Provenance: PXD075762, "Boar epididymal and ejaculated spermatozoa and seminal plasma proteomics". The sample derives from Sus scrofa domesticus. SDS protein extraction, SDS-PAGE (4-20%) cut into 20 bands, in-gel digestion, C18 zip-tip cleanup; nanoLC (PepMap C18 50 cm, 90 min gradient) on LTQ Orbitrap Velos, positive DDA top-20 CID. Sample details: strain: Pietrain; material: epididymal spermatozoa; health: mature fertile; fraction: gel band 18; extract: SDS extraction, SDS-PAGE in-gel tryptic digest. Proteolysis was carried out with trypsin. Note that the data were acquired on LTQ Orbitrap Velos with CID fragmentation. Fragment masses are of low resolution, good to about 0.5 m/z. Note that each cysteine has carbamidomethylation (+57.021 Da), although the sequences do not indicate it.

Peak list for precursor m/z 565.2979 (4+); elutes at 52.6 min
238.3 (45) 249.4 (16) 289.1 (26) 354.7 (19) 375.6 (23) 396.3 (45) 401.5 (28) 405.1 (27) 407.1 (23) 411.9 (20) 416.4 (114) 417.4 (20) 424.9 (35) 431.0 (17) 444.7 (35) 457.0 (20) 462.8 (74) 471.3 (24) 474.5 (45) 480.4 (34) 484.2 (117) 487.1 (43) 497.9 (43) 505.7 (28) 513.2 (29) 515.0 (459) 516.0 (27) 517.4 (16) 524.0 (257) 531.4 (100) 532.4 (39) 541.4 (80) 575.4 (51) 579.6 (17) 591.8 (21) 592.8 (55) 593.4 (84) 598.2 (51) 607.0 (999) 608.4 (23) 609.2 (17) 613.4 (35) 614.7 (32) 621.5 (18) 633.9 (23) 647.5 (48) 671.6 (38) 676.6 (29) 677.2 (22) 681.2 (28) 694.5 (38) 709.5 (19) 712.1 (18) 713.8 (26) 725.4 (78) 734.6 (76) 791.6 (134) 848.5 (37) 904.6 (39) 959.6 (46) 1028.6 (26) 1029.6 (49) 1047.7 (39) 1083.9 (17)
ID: RRPSAFPLSSLPTGPYDSPGR, 0.99
Mods: none
Calculated monoisotopic mass: 2257.1604 Da
Precursor mass error: +0.9 ppm
Share of listed intensity explained: 60%
Cleavages seen: 6 of 20
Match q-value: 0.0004
Fragment ions:
- y4, 416.4
- y4 isotope, 417.4
- b4-NH3, 480.4
- b14-H2O 3+, 484.2
- y10-H2O 2+, 515.0
- y10 2+, 524.0
- y5, 531.4
- y5 isotope, 532.4
- b10-H2O 2+, 541.4
- b11 2+, 607.0
- y6, 694.5
- b14 2+, 734.6
- y7, 791.6
- y8, 848.5